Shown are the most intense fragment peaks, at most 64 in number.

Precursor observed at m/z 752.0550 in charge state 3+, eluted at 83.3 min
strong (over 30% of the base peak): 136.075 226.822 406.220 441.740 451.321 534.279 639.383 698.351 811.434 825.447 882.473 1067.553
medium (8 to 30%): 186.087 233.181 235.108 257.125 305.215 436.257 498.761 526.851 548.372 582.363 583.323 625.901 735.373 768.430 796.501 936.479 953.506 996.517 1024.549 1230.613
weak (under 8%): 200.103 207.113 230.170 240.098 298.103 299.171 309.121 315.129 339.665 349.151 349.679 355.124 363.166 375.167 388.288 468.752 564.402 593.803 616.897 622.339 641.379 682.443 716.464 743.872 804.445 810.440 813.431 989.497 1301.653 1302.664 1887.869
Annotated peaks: y1 = 451.321, y2 = 582.363, y3 = 639.383, y4 = 768.430, y5 = 825.447, y6 = 953.506, y7 = 1024.549, b1 = 436.257, b2 = 583.323, b3 = 698.351, b4 = 811.434, b5 = 882.473, b6 = 996.517, b7 = 1067.553, b8 = 1230.613, b9 = 1301.653, y6-NH3 = 936.479, int(AN) = 186.087, int(AQ) = 200.103, int(AY-CO) = 207.113, int(AY) = 235.108, int(ANA) = 257.125, int(LAN) = 299.171, int(QGE) = 315.129, int(NAY) = 349.151, int(YAQ) = 363.166, imm Y = 136.075, whole tag = 305.215, b9 13C = 1302.664
Proposed sequence: [TMTpro]-MFDLANAYAQGEGMK[TMTpro]
Chance of being right: 99%
Monoisotopic mass: 2253.1419 Da
Bond coverage: 14 of 14
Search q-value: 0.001
Measured neutral mass: 2253.143 Da
Order not shown by the fragments: none

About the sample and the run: Cleaved with trypsin. Source instrument: Orbitrap Fusion Lumos.